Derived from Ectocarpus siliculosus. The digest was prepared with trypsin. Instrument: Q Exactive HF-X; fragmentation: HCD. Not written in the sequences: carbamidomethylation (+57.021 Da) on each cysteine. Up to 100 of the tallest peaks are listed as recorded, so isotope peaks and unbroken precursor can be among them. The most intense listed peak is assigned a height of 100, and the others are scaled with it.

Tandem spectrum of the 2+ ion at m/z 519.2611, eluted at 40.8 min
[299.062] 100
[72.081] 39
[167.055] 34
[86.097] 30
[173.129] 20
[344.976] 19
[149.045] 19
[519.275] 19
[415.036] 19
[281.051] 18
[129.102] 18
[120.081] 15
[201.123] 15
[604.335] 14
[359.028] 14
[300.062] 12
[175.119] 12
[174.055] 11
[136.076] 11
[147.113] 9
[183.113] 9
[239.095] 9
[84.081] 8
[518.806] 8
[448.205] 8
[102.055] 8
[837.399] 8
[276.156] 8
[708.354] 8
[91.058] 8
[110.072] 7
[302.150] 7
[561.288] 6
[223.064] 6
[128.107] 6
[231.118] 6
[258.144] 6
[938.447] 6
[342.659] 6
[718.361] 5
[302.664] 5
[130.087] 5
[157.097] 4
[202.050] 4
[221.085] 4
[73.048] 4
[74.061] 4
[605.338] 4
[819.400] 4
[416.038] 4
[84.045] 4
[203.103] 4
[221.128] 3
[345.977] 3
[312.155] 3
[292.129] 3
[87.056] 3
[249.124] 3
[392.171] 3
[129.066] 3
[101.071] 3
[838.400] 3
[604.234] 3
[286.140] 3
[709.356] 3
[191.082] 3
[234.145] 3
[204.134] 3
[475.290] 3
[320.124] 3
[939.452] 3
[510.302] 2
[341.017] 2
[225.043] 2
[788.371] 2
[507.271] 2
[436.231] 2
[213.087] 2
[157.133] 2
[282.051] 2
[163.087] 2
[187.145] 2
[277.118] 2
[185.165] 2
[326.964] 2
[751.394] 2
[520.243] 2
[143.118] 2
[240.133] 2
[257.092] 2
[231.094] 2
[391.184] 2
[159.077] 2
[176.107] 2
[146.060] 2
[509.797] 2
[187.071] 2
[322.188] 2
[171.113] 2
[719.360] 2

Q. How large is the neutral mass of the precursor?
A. It is 1036.508 Da, since (m/z − 1.00728) × 2 gives that value.

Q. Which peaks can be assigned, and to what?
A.
* 72.081 = immonium V
* 74.061 = immonium T
* 84.045 = immonium E-18
* 84.081 = immonium K-17
* 86.097 = immonium L/I
* 102.055 = immonium E
* 120.081 = immonium F
* 129.102 = y1-18
* 130.087 = y1-17
* 147.113 = y1
* 173.129 = a2
* 183.113 = b2-18
* 201.123 = b2
* 258.144 = y2-18
* 276.156 = y2
* 286.140 = internal-LGD
* 312.155 = b3-18
* 391.184 = y3
* 448.205 = y4
* 561.288 = y5
* 708.354 = y6
* 709.356 = y6 13C
* 837.399 = y7
* 838.400 = y7 13C
* 938.447 = y8
* 939.452 = y8 13C

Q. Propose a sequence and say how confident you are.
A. VTEFLGDEK, probability 0.99

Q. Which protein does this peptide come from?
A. Nitrite reductase [NAD(P)H] (Esi_0249_0028, D7FTB4), residues 226 to 234.

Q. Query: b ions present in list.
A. b2.

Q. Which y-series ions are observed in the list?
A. y1, y2, y3, y4, y5, y6, y7 and y8.